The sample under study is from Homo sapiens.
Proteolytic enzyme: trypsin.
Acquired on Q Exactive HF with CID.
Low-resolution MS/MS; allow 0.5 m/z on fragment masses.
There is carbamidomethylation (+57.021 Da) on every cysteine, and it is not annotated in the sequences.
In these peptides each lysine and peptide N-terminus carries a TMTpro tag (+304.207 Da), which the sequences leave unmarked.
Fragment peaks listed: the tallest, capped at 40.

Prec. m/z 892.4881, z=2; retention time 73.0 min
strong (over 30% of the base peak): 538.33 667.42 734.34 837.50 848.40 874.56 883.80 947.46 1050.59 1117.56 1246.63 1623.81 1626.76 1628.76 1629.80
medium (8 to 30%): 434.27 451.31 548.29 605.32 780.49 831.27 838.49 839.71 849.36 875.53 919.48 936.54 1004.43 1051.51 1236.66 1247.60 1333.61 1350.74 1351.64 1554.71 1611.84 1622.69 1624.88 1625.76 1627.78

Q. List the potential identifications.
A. ENGENVGLESK
Assignment confidence: very high, 99%
Also possible: n/a

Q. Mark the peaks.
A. 883.80 -> precursor-H2O(2+) | 837.50 -> y5 | 538.33 -> y2 | 848.40 -> b5 | 947.46 -> b6 | 734.34 -> b4 | 1246.63 -> b9 | 1117.56 -> b8 | 1050.59 -> y7 | 667.42 -> y3 | 1333.61 -> b10 | 936.54 -> y6 | 451.31 -> y1 | 1004.43 -> b7 | 1236.66 -> y9 | 1350.74 -> y10 | 434.27 -> b1 | 838.49 -> y5 13C | 1247.60 -> b9 13C | 548.29 -> b2 | 780.49 -> y4 | 919.48 -> y6-NH3 or a6 | 1051.51 -> y7 13C | 605.32 -> b3 | 1351.64 -> y10 13C | 849.36 -> b5 13C | 831.27 -> b5-NH3

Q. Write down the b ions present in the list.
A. b1, b2, b3, b4, b5, b6, b7, b8, b9 and b10.

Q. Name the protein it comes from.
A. Spindle assembly abnormal protein 6 homolog (SASS6, Q6UVJ0), residues 590 to 600.